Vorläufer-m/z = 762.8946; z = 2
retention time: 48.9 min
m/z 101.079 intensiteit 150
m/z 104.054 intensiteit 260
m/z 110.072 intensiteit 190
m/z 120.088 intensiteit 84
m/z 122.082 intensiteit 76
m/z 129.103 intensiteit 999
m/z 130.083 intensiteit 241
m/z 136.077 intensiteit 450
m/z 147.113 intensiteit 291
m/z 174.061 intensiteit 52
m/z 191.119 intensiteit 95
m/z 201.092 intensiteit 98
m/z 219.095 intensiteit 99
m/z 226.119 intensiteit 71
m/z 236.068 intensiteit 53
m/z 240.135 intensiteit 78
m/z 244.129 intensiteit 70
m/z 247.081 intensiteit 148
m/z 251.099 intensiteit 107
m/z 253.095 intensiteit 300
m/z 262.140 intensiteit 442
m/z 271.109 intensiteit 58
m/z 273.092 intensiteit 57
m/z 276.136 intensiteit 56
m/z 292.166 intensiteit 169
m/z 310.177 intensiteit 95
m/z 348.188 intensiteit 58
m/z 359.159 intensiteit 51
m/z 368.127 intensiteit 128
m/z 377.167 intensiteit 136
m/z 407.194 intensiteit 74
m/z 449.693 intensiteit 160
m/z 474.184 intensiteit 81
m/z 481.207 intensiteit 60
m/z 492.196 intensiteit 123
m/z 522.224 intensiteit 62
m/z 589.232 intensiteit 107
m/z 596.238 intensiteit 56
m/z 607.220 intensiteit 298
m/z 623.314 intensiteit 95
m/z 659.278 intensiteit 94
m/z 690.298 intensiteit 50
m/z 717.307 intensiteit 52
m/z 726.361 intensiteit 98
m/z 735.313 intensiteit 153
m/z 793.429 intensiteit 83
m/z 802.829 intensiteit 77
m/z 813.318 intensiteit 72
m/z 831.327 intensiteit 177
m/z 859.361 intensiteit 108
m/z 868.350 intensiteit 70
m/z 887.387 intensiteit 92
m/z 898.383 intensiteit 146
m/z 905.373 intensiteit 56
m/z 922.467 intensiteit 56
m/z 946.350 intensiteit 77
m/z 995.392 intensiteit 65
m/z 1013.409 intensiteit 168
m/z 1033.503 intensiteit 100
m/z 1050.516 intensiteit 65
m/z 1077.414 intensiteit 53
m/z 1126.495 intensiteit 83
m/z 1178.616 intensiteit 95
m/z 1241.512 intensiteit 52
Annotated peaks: {"147.113": "y1 +K", "348.188": "y3 +NS", "623.314": "y5 +FQ", "793.429": "y7 +GI", "922.467": "y8 +E", "1050.516": "y9 +Q", "1178.616": "y10 +K", "129.103": "y1-H2O", "1033.503": "y9-NH3", "191.119": "a2"}
Putative IDs:
#1 AFQKQEGIFQNSK (confidence 90%)
Molecular formula: C68H105N19O21
Calculated monoisotopic mass: 1523.7732 Da
Precursor mass error: +0.9 ppm
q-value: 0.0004
Precursor neutral mass: 1523.775 Da
Residues the ladder does not order: A1-Q3, G7-I8, F9-Q10, N11-S12

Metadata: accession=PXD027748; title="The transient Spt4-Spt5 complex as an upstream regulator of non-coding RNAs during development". The biological material was derived from Paramecium tetraurelia. Sample details: material: whole-cell extract; time: beginning of sexual cycle (meiosis); medium: WGP medium, then starved; extract: anti-FLAG immunoprecipitate. The proteins underwent trypsin digestion. The measurements were made on Q Exactive.